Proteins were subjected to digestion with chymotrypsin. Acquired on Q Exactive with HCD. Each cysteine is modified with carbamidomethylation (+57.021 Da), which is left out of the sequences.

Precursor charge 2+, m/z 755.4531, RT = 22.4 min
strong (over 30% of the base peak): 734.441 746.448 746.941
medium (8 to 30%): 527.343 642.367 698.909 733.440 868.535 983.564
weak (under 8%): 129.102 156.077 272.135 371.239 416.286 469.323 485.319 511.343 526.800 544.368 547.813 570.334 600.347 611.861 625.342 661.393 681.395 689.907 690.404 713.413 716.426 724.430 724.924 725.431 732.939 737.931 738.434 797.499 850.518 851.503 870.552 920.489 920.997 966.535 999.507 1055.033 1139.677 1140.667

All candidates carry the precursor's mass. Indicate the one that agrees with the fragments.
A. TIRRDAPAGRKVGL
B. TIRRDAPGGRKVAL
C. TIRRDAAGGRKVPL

A, peptide TIRRDAPAGRKVGL.

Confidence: 99%
Ions assigned:
272.135,int RD
371.239,b3
416.286,y4
527.343,b4
547.813,b10++
570.334,y11++
611.861,b11++
625.342,b5-NH3
642.367,b5
661.393,b12++
681.395,b13-NH3++
689.907,b13++
690.404,b13++ isotope
713.413,b6
746.448,precursor-H2O++
746.941,precursor-NH3++
797.499,y8
851.503,y9-NH3
868.535,y9
966.535,y10-NH3
983.564,y10
1139.677,y11